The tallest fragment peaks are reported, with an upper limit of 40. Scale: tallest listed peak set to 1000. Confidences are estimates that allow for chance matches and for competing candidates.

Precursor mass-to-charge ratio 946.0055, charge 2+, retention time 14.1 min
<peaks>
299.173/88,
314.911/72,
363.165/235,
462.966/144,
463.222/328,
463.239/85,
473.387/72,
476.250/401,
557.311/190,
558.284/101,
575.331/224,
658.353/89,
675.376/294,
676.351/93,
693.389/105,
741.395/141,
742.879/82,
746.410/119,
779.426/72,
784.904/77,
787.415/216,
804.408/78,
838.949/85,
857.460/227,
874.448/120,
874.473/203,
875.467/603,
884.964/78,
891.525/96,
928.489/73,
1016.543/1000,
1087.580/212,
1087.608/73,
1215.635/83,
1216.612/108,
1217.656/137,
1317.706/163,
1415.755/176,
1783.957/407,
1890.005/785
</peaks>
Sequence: (+57.02)-GTFLVTQAAAQALVSSGGR
Est. probability: 70%
Alternatives: something unlisted (30%)
Precursor neutral mass: 1889.996 Da
Peak labels:
- y11, 1016.543
- b8, 875.467
- b4, 476.250
- y5, 463.222
- y7, 675.376
- b3, 363.165
- b8-H2O, 857.460
- y12, 1087.580
- y9, 874.473
- b5-H2O, 557.311
- y15, 1415.755
- y8, 746.410
- b12, 1216.612
- b6-H2O, 658.353
- y13, 1215.635
- b9-H2O, 928.489

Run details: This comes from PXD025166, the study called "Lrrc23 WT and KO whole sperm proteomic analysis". Sampled organism(s): Mus musculus. Sample details: material: sperm; genotype: wild type; extract: urea lysate, trypsin digest. Digestion of the proteins employed trypsin. The mass spectrometer used for acquisition was timsTOF Pro.